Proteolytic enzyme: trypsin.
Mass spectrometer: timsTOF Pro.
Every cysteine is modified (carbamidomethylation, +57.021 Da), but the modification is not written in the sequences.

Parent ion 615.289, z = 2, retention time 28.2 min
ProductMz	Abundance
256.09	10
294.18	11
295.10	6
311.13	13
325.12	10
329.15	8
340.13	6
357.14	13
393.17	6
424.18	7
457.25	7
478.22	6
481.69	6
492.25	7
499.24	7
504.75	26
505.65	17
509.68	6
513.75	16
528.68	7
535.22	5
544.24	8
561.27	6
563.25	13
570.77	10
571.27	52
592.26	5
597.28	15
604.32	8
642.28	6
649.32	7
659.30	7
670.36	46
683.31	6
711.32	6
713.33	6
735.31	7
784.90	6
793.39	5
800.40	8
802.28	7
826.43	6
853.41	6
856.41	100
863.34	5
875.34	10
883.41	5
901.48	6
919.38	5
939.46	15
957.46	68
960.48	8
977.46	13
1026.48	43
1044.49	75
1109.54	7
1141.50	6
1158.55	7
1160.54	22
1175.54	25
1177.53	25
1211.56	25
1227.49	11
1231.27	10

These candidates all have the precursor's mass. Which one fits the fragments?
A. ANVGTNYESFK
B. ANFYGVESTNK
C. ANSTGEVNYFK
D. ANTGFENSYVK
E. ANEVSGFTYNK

(C)

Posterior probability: 0.99
Marked peaks: [(256.09, "b3-NH3"), (294.18, "y2"), (357.14, "b4-NH3"), (457.25, "y3"), (513.75, "y9-H2O++"), (570.77, "y10-H2O++"), (571.27, "y10-NH3++"), (642.28, "b7-NH3"), (659.30, "b7"), (670.36, "y5"), (856.41, "y7"), (919.38, "b9-NH3"), (939.46, "y8-H2O"), (957.46, "y8"), (1026.48, "y9-H2O"), (1044.49, "y9"), (1141.50, "y10-NH3"), (1158.55, "y10")]